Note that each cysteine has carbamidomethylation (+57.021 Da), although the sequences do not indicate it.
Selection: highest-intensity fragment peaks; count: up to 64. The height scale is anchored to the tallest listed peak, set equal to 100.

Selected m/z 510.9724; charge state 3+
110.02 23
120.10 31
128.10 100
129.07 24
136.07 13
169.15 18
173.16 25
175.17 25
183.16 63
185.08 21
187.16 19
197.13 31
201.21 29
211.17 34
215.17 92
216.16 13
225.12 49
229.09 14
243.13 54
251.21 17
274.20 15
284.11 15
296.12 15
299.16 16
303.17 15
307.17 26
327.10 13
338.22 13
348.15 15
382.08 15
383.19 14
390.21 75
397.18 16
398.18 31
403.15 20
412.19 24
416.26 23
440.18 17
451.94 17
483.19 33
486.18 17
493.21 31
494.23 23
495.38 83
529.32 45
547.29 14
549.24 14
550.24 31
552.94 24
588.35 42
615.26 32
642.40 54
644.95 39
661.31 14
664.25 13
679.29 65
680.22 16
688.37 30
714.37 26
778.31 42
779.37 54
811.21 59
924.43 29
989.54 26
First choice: [+42.0106]-ISLADPLHLILGAR (0.70); [+42.0106]-ISLADPLHLIIGAR (0.20)
Labelled peaks, assuming the first:
110.02 23 Imm-H
120.10 31 none
128.10 100 a1
129.07 24 none
136.07 13 none
169.15 18 none
173.16 25 none
175.17 25 y1
183.16 63 none
185.08 21 none
187.16 19 none
197.13 31 none
201.21 29 none
211.17 34 none
215.17 92 a2
216.16 13 none
225.12 49 b2-H2O
229.09 14 y2-NH3
243.13 54 b2
251.21 17 none
274.20 15 none
284.11 15 none
296.12 15 none
299.16 16 none
303.17 15 y3
307.17 26 none
327.10 13 none
338.22 13 b3-H2O
348.15 15 none
382.08 15 none
383.19 14 none
390.21 75 y7++
397.18 16 none
398.18 31 y4-H2O
403.15 20 none
412.19 24 none
416.26 23 y4
440.18 17 none
451.94 17 none
483.19 33 none
486.18 17 none
493.21 31 none
494.23 23 none
495.38 83 y9++
529.32 45 y5
547.29 14 none
549.24 14 none
550.24 31 none
552.94 24 y10++
588.35 42 y11++
615.26 32 b11++
642.40 54 y6
644.95 39 y12++
661.31 14 none
664.25 13 none
679.29 65 b13++
680.22 16 none
688.37 30 y13++
714.37 26 none
778.31 42 none
779.37 54 y7
811.21 59 none
924.43 29 none
989.54 26 y9

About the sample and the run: Peptides were generated by digestion with trypsin. The experiment used Orbitrap Fusion Lumos as its mass spectrometer. Fragment m/z values are accurate only to about 0.5.